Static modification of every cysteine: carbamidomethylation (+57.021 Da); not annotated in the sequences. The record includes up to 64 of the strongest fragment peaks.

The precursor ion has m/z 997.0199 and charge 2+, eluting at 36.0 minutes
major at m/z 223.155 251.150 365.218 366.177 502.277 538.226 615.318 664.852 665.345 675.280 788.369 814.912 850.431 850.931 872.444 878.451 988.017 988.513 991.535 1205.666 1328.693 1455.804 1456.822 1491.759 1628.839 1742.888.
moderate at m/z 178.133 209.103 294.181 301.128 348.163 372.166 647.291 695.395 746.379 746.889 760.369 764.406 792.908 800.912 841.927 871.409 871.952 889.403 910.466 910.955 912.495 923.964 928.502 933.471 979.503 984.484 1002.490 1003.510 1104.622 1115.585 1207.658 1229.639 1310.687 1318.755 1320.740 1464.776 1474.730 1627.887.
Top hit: HIDGDHLTLLNVYHAFK (secure)
Elemental formula: C92H137N25O25; Matched intensity: 81%; Protein's organism: Homo sapiens; Residues whose order the peaks leave open: H1-I2, G4-D5
Interpreted peaks:
209.103,int HA
223.155,a2
251.150,b2
294.181,y2
301.128,int YH
348.163,b3-H2O
365.218,y3
366.177,b3
372.166,int YHA
502.277,y4
538.226,b5
615.318,b11^2
647.291,a6
664.852,b12^2
665.345,y5
675.280,b6
746.379,b13^2
760.369,a7
764.406,y6
788.369,b7
814.912,b14^2
841.927,b15-NH3^2
850.431,b15^2
850.931,b15^2 13C
871.409,b8-H2O
871.952,y15^2
878.451,y7
923.964,b16^2
984.484,b9-H2O
988.017,precursor-H2O^2
988.513,precursor-NH3^2
991.535,y8
1002.490,b9
1104.622,y9
1115.585,b10
1205.666,y10
1229.639,b11
1310.687,b12-H2O
1318.755,y11
1328.693,b12
1455.804,y12
1474.730,b13-NH3
1491.759,b13
1742.888,y15

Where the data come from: Sample source (organism): Homo sapiens. Experimental condition: run type: fraction series; strain: Hep3B; material: cells; health: hepatocellular carcinoma; method: Q Exactive, data-dependent LC-MS/MS; fraction: fraction 15. The fragmentation method was HCD.